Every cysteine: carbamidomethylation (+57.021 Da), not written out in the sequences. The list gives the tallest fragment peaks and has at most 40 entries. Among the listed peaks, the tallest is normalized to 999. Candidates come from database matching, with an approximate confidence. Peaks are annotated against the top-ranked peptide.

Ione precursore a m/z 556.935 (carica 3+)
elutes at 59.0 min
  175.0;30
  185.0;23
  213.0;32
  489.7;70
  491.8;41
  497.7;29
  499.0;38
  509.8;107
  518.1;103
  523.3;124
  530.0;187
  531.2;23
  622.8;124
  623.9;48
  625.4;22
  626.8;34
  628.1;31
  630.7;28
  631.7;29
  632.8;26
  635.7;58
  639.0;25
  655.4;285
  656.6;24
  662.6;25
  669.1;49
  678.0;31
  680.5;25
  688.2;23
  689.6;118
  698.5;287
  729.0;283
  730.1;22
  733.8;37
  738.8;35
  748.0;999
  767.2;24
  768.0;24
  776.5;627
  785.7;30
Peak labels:
* 175.0 = y2 +GV
* 626.8 = y12^2
* 655.4 = y13^2 +G
* 729.0 = y14^2 +F
* 509.8 = y15^3 +A
* 213.0 = b2 +[Delta:H(2)C(2)]-DA
* 518.1 = b5 +FGT
* 698.5 = b13^2
* 748.0 = b14^2 +V
* 776.5 = b15^2 +G
* 185.0 = a2
Interpretation: [Delta:H(2)C(2)]-DAFGTAHRAHSSMVGV
Chance of being right: 0.85
Modifications: an acetaldehyde adduct on the N-terminus
Monoisotopic mass: 1667.7838 Da
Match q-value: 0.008
Protein: Phosphoglycerate kinase (pgk1, O60101)
Taxon: Schizosaccharomyces pombe
Neutral mass: 1667.783 Da
Order not shown by the fragments: A6-M13

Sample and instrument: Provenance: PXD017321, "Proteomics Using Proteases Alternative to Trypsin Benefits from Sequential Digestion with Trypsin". The sample was prepared from Schizosaccharomyces pombe OY26. Sample conditions: strain: oy26; material: whole cell lysate; extract: in-gel digest with AspN. Enzymatic digestion was performed using Asp-N. Instrument: LTQ Orbitrap Elite, CID. Fragment masses are of low resolution, good to about 0.5 m/z.